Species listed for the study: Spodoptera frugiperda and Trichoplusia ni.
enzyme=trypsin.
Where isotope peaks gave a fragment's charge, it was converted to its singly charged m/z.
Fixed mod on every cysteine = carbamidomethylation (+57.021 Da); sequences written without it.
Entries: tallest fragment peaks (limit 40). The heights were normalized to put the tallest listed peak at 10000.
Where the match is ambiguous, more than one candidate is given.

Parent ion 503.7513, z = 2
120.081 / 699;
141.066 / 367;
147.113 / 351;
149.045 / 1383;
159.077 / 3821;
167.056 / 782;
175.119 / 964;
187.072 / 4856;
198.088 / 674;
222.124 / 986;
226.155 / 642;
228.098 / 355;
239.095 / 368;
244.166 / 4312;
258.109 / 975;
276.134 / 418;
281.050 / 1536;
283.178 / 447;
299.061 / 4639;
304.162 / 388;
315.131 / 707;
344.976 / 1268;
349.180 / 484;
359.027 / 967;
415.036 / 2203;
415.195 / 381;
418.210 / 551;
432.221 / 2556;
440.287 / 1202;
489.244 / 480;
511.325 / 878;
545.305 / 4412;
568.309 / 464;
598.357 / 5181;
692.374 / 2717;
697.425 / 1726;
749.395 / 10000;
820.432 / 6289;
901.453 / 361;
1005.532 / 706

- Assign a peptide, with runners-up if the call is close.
  - DAAGFIQER | secure, 99%

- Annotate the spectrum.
  120.081 -> immonium F | 159.077 -> a(2) | 175.119 -> y(1) | 187.072 -> b(2) | 258.109 -> b(3) | 276.134 -> AGF internal | 304.162 -> y(2) | 315.131 -> b(4) | 415.195 -> y(3)-NH3 | 432.221 -> y(3) | 545.305 -> y(4) | 692.374 -> y(5) | 749.395 -> y(6) | 820.432 -> y(7)

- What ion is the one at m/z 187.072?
  The signal at m/z 187.072 is annotated b(2): the first 2 residues (DA), charge 1+.

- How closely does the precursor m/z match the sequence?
  Calc. m/z 503.7513, error +0.1 ppm.